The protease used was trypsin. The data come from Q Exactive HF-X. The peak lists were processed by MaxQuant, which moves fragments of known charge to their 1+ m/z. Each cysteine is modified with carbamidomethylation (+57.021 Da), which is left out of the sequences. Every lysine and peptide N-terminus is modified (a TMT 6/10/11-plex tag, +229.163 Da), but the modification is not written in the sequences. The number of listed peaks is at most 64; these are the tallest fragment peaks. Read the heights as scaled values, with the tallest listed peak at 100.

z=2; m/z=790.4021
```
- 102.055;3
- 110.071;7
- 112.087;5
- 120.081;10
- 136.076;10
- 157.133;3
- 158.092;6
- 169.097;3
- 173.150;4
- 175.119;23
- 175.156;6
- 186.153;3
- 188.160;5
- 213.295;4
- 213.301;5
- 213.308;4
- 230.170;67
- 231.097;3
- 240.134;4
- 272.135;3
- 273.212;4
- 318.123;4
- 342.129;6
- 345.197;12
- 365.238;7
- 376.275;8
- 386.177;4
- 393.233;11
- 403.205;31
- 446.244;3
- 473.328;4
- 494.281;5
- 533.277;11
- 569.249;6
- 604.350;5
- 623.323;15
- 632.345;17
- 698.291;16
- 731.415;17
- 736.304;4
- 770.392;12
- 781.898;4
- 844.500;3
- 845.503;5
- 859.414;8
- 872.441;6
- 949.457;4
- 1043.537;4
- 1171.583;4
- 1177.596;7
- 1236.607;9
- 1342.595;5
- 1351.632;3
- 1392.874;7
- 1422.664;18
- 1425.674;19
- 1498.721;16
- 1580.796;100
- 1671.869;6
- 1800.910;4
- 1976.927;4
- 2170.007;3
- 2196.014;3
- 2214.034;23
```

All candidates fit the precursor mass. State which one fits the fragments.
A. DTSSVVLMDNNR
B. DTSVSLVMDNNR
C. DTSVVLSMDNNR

C = DTSVVLSMDNNR. b and y ions with a match: 6 for A, 7 for B and 10 for C.

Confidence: confident
Ions assigned: immonium R-NH3 at 112.087, y1-NH3+ at 158.092, y1+ at 175.119, intact tag at 230.170, y2-NH3+ at 272.135, b1+ at 345.197, y3-NH3+ at 386.177, y3+ at 403.205, b2+ at 446.244, b3+ at 533.277, a4+ at 604.350, b4+ at 632.345, b5+ at 731.415, y6+ at 736.304, b6+ at 844.500, b9+ at 1177.596